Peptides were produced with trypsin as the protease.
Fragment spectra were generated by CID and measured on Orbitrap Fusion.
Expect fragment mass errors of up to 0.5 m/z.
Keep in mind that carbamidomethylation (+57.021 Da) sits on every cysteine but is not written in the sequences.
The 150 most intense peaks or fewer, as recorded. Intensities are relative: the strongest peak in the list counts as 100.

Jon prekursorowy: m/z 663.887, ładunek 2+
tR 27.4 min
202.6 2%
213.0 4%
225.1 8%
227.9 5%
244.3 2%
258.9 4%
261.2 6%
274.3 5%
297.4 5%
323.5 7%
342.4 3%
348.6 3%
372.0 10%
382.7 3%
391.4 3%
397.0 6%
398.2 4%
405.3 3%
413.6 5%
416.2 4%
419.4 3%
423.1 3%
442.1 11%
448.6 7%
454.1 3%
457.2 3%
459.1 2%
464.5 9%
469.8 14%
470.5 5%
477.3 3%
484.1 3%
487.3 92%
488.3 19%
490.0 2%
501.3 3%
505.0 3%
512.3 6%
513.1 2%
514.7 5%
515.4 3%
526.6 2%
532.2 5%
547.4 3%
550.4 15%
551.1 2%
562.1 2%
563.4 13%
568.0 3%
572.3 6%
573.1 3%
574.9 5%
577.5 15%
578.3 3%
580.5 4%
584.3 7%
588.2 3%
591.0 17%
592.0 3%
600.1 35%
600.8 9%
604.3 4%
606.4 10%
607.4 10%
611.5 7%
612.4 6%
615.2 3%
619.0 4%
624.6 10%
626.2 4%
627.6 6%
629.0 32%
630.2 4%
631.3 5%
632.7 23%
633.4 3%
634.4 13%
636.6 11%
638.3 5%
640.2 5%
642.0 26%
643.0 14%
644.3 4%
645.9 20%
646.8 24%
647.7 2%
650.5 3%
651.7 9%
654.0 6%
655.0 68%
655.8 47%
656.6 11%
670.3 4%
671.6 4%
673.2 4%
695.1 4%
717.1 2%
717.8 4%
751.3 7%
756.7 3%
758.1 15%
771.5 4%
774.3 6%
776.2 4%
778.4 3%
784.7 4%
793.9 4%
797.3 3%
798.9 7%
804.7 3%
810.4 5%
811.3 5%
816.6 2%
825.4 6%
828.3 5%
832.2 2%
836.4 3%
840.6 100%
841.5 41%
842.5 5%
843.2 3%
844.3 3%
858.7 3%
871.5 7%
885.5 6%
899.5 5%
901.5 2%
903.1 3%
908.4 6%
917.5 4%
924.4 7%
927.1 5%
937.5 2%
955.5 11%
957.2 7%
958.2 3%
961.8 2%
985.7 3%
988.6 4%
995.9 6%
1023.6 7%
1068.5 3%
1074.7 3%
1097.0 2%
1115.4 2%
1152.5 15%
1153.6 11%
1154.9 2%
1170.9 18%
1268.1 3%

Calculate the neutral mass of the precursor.
Take the m/z, subtract 1.00728, multiply what remains by 2, and you get 1325.759 Da.

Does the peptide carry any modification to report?
No, none to report.

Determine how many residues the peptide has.
Residues: 12.

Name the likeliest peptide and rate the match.
RSKDGIPAVVER
Reliability: firm

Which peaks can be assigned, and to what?
m/z 840.6: y8
m/z 487.3: b4
m/z 655.0: p-H2O 2+
m/z 841.5: y8 iso1
m/z 488.3: b4 iso1
m/z 1170.9: y11
m/z 955.5: y9
m/z 1023.6: b10
m/z 825.4: b8
m/z 244.3: b2
m/z 937.5: y9-H2O

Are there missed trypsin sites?
2, located after R1 and K3.